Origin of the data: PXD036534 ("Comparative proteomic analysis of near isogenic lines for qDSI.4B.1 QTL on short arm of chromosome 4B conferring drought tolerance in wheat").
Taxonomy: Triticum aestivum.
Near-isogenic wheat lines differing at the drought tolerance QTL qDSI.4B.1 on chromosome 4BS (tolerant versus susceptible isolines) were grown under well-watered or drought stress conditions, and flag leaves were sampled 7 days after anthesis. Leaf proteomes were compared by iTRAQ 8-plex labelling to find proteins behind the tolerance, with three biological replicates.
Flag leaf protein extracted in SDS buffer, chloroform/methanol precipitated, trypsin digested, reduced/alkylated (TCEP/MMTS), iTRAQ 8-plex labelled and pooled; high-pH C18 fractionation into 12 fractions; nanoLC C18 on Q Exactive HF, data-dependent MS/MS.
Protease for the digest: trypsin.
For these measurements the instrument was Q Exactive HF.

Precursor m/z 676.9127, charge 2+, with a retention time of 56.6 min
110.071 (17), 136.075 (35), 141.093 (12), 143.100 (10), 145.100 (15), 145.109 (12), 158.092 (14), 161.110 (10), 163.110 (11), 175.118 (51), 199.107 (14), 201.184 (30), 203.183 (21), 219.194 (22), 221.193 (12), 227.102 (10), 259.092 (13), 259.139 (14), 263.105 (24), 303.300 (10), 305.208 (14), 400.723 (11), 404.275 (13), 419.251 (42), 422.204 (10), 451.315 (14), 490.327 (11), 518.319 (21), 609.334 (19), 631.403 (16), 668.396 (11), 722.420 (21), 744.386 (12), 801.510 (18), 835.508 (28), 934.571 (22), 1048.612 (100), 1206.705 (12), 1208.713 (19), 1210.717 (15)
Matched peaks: immonium Y (136.08); y1-NH3 (158.09); y1 (175.12); y2-NH3 (259.14); b1 (419.25); y3-NH3 (422.20); a2 (490.33); b2 (518.32); y5 (609.33); b3 (631.40); precursor-NH3²⁺ (668.40); y6 (722.42); b5 (801.51); y7 (835.51); y8 (934.57)
Plausible peptides:
- [iTRAQ8plex]-NVLIGLYTR: secure, 99%
Modified residues: an iTRAQ 8-plex tag on the N-terminus
Precursor mass error: -1.6 ppm
Matched intensity: 42%
Bond coverage: 6 of 8
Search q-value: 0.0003